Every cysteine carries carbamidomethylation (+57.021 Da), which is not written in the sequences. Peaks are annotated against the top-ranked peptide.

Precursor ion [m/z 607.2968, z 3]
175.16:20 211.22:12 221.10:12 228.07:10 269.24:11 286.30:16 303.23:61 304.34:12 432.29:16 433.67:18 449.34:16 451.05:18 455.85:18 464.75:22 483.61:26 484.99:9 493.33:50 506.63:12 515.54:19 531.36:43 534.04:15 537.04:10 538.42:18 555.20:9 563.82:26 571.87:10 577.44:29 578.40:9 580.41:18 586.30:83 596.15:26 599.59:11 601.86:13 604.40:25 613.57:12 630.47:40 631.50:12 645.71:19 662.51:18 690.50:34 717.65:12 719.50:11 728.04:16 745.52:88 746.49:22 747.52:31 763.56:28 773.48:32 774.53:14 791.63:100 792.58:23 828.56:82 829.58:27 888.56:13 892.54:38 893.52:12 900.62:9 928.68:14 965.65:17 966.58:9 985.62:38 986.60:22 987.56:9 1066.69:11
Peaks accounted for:
mz,ion
175.16,y1
303.23,y2
432.29,y3
531.36,y4
630.47,y5
745.52,y6
892.54,y7
515.54,y8++
449.34,b3
577.44,b4
690.50,b5
791.63,b6
928.68,b7
464.75,b7++
538.42,b8++
596.15,b9++
645.71,b10++
286.30,y2-NH3
773.48,b6-H2O
455.85,b7-H2O++
662.51,a5
763.56,a6
578.40,b4 M+1
631.50,y5 M+1
746.49,y6 M+1
792.58,b6 M+1
893.52,y7 M+1
Candidate: RYEQLTHM(ox)DVVEQR
Estimated probability: 99%
Precursor mass error: +0.2 ppm
Cleavages seen: 11 of 13
Protein: Uridylate kinase (pyrH, Q9RU81)
Protein's organism: Deinococcus radiodurans
Order not fixed by the main ion series: R1-E3

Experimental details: The enzyme used for digestion was trypsin. Dissociation method: HCD. The fragment scans are low resolution (about ±0.5 m/z).